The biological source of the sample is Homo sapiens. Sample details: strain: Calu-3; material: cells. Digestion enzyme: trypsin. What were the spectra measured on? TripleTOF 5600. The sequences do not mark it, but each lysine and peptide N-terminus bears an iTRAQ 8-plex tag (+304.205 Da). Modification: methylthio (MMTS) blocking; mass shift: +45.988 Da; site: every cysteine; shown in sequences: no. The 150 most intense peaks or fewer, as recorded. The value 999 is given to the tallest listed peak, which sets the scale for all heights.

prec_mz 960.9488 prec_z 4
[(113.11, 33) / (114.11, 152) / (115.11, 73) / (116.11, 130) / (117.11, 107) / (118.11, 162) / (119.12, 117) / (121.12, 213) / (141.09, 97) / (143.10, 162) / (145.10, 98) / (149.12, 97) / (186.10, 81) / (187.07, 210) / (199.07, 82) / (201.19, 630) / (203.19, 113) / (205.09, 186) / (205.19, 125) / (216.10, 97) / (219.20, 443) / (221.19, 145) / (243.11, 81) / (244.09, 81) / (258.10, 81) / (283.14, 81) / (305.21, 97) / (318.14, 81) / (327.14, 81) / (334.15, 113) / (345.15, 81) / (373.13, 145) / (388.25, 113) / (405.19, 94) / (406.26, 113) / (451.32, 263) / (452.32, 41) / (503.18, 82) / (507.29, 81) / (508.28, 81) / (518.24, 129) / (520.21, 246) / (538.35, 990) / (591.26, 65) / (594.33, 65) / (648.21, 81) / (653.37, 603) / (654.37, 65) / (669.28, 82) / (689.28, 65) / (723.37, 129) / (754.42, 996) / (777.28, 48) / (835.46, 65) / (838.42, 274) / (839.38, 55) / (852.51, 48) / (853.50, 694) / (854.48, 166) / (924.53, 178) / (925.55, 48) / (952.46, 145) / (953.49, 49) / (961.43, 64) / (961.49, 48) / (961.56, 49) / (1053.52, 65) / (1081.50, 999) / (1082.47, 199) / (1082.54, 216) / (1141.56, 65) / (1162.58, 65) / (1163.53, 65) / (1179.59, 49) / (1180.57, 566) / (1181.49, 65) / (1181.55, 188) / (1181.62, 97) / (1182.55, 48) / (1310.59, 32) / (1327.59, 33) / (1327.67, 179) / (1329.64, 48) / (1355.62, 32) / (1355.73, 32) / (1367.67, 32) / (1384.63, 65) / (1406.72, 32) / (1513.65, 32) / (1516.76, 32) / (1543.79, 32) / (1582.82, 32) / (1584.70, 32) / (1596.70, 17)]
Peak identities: 451.32 = y_1 +K; 538.35 = y_2 +S; 653.37 = y_3 +D; 754.42 = y_4 +T; 853.50 = y_5 +V; 924.53 = y_6 +A; 1543.79 = y_12; 406.26 = b_1 +T; 594.33 = b_3 +TS; 723.37 = b_4 +E; 838.42 = b_5 +D; 952.46 = b_6 +N; 1081.50 = b_7 +E; 1180.57 = b_8 +V; 1384.63 = b_10 +FG; 1584.70 = b_12 +EA; 1582.82 = y_13-H2O; 1163.53 = b_8-NH3; 1310.59 = b_9-NH3; 216.10 = internal-SQ; 373.13 = internal-GEAD; 305.21 = intact tag; 113.11 = tag reporter; 114.11 = tag reporter; 115.11 = tag reporter; 116.11 = tag reporter; 117.11 = tag reporter; 118.11 = tag reporter; 119.12 = tag reporter; 121.12 = tag reporter
Assignment: TTSEDNEVFGEADANQNNGTSSQDTAVTDSK (99%)
Formula: C141[13C]14H246N44[15N]2O67 | Theoretical neutral mass: 3839.7667 Da | Error: -0.2 ppm | Intensity explained: 54% | Bond coverage: 16 of 30 | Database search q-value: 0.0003 | Taxon: Homo sapiens